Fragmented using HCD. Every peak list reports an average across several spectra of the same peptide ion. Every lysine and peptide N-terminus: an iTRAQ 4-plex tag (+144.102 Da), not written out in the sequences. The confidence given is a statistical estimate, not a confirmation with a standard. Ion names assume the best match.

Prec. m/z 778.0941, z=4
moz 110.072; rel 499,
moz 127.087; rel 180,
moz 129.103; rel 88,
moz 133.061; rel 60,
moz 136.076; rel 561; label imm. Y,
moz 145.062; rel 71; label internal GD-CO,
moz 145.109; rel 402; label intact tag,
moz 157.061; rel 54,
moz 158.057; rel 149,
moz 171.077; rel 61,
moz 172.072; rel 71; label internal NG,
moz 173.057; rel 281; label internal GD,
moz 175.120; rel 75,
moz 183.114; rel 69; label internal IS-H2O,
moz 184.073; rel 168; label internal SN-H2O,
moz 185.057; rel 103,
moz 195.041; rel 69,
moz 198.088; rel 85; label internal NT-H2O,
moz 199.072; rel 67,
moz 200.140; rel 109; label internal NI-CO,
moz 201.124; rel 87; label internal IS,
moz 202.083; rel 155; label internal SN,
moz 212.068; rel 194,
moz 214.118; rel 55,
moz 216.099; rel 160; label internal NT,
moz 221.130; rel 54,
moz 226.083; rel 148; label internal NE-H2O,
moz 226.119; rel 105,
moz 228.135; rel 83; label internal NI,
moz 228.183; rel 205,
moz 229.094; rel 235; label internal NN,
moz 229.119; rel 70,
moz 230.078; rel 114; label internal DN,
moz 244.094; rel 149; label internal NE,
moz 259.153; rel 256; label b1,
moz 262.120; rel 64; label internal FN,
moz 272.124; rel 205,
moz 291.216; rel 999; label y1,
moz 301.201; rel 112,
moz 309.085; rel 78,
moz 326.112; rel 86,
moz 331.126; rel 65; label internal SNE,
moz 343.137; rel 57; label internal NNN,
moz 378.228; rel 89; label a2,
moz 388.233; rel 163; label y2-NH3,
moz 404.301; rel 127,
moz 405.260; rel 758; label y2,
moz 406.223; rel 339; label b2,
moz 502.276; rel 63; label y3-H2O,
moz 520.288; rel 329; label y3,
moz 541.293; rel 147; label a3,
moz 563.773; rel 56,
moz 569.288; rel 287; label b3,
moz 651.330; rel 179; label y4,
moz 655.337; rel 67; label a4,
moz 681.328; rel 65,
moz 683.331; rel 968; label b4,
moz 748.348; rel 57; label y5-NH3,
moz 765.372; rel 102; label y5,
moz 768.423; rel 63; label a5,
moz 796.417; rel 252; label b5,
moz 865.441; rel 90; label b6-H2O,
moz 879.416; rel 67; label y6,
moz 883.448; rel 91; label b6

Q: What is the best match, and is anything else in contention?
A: NFYNISNENGDNTFNNNNNNMDNK
Est. probability: 99%

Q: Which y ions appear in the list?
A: y1, y2, y3, y4, y5 and y6.

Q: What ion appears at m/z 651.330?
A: Identity of m/z 651.330: y4 - the last 4 residues (MDNK), charge 1+.

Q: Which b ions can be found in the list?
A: b1, b2, b3, b4, b5 and b6.